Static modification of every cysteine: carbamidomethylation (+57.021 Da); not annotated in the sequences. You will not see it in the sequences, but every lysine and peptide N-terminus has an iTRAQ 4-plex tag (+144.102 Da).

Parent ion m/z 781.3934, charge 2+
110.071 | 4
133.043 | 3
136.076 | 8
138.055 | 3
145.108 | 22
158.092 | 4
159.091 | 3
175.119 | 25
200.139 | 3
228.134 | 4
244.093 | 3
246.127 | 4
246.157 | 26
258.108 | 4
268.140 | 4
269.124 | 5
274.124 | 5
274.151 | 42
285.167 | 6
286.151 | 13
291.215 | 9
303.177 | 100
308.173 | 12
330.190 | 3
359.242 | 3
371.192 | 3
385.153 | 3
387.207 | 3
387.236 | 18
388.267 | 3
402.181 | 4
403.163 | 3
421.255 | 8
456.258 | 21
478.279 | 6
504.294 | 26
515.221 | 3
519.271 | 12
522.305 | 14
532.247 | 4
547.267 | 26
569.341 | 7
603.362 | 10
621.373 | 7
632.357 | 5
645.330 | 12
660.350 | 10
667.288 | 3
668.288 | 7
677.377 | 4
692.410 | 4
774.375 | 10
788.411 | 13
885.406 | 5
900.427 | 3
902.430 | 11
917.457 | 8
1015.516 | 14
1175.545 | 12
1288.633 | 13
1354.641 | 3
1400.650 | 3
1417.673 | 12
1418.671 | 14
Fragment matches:
ion	m/z
y2	303.177
b1	274.151
a1	246.157
b3	547.267
y1	175.119
cleaved tag	145.108
b2	387.236
y8	1015.516
y2-17	286.151
y10	1288.633
b5	788.411
a3	519.271
y9	1175.545
y5	645.330
y7	902.430
y6	774.375
b4	660.350
b6	917.457
y2-18	285.167
int. LC	274.124
y7-17	885.406
a4	632.357
int. CLQ	402.181
int. LN	228.134
y1-17	158.092
int. LC-28	246.127
y4	532.247
int. QE	258.108
int. LQE	371.192
int. LCL	387.207
a2	359.242
int. LN-28	200.139
immonium C(cam)	133.043
y4-17	515.221
int. DQ	244.093
b6-17	900.427
Best match: ELCLQELNDQR (99%)
Modified residues: only the fixed ones; Calculated monoisotopic mass: 1560.7688 Da; Error: +2.2 ppm; Matched intensity: 69%; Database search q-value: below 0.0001; Protein match: Armadillo repeat-containing protein 3 (Armc3, A2AU72); Position in protein: 589-599; Neutral mass: 1560.772 Da; Residues the ladder does not order: N8-D9

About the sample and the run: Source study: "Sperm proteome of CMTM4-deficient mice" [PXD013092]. Taxon: Mus musculus. Conditions of this sample: material: sperm; itraq mix: Cmtm4 knockout and wild type. The peptides come from proteins digested with trypsin. The instrument was Q Exactive.